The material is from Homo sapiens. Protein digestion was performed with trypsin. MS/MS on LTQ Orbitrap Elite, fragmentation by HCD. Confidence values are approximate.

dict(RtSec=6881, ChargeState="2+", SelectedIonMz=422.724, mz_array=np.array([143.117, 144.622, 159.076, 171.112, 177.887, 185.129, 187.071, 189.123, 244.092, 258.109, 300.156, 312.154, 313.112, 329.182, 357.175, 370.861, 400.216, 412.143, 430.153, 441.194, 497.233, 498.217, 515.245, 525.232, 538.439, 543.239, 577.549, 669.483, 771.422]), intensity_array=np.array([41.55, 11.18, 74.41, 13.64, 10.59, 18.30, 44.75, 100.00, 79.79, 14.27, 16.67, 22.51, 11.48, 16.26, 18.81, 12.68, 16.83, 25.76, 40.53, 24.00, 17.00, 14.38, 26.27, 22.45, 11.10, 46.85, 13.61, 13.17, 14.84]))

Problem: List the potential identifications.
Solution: DAGEGLLAV [99%]

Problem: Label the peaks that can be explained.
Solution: 189.123 y2 +AV | 187.071 b2 +DA | 244.092 b3 +G | 430.153 b5 +EG | 543.239 b6 +L | 171.112 y2-H2O | 412.143 b5-H2O | 525.232 b6-H2O | 159.076 a2 | 515.245 a6 | 185.129 LA internal | 258.109 AGE internal | 300.156 EGL internal | 357.175 GEGL internal

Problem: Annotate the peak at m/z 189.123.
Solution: What appears at m/z 189.123 is y2, namely the last 2 residues (AV), charge 1+.

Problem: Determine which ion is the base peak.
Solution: The ion at m/z 189.123 is y2, corresponding to the last 2 residues (AV), charge 1+.

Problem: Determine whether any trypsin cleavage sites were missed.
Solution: No, none.